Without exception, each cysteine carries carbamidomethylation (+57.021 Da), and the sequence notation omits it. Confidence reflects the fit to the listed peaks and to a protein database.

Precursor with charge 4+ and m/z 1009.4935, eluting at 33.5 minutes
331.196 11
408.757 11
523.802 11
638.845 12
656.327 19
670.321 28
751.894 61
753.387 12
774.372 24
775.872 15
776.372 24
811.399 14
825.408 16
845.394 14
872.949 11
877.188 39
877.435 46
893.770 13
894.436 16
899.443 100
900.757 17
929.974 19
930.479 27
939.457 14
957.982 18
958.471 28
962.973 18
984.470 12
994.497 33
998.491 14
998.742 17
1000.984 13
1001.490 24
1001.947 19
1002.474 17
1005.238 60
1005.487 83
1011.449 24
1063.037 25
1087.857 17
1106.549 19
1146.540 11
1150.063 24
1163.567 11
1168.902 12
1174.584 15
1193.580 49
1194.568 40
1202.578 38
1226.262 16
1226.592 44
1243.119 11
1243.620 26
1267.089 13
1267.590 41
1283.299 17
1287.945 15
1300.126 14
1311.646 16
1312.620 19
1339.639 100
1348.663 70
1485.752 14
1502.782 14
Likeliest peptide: TSGIGDSRPPSFHPNVSSSHENLEPETETESVVSLRR
ID confidence: 99%
Mods: none
Theoretical neutral mass: 4033.9366 Da
Share of listed intensity explained: 65%
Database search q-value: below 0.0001
Taxon: Homo sapiens
Observed mass: 4033.945 Da
Order taken from the database: T1-I4, G5-D6, S7-R8, P9-F12, L23-E24, P25-E26, T27-E28, T29-E30, S31-R37
Peaks accounted for:
y7++	408.76
y9++	523.80
y11++	638.85
y13+	1502.78
y13++	751.89
y15++	872.95
y16++	929.97
y17++	994.50
y18++	1063.04
y19++	1106.55
y20++	1150.06
y21++	1193.58
y22++	1243.12
y23++	1300.13
y24++	1348.66
y24+++	899.44
y29+++	1087.86
y31+++	1168.90
y33+++	1226.26
b8+	774.37
b12+	1202.58
b13+	1339.64
b13++	670.32
b15++	775.87
b16++	825.41
b24++	1267.09
y13-NH3+	1485.75
a12+	1174.58
a13+	1311.65
p-NH3++++	1005.24
b15++ isotope	776.37
y16++ isotope	930.48
p-NH3++++ isotope	1005.49
y33+++ isotope	1226.59
y22++ isotope	1243.62

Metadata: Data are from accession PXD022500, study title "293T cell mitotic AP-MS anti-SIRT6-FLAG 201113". The sample is from Homo sapiens. Recorded for this sample: strain: HEK293T; material: cells; treatment: paclitaxel (mitotic arrest); time: mitosis; medium: DMEM with 10% fetal bovine serum; extract: anti-FLAG immunoprecipitation, in-gel digest. Digest: trypsin. MS2 spectra: HCD, acquired on Q Exactive HF.